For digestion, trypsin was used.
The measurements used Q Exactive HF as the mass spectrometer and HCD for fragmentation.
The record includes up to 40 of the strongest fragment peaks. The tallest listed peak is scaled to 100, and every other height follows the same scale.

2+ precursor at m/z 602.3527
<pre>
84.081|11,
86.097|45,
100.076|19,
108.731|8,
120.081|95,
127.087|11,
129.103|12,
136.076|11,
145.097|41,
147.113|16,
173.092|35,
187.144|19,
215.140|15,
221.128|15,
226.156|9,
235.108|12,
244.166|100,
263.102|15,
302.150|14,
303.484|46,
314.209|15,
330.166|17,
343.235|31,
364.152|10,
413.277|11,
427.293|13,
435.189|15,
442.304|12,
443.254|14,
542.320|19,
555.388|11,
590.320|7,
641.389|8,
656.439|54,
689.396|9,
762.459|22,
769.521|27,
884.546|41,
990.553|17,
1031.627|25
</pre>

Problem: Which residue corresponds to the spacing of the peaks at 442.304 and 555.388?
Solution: Taking the difference yields 113.084, in agreement with leucine or isoleucine (L/I), residue mass 113.084.

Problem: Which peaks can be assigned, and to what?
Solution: 147.113 = y(1) +K, 244.166 = y(2) +P, 343.235 = y(3) +V, 442.304 = y(4) +V, 555.388 = y(5) +L, 656.439 = y(6) +T, 769.521 = y(7) +I, 884.546 = y(8) +D, 173.092 = b(2) +AT, 435.189 = b(4) +FD, 129.103 = y(1)-H2O, 226.156 = y(2)-H2O, 302.150 = b(3)-H2O, 145.097 = a(2), 187.144 = internal-IT-CO, 215.140 = internal-IT, 235.108 = internal-FD-CO, 263.102 = internal-FD, 314.209 = internal-TLV, 330.166 = internal-DIT, 364.152 = internal-TFD, 413.277 = internal-TLVV, 427.293 = internal-ITLV, 443.254 = internal-DITL, 84.081 = immonium K-NH3, 86.097 = immonium L/I, 120.081 = immonium F

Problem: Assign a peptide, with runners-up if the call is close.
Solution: ATFDITLVVPK (confidence 99%)

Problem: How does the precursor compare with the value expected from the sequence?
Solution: -0.2 ppm, based on a calculated m/z of 602.3528.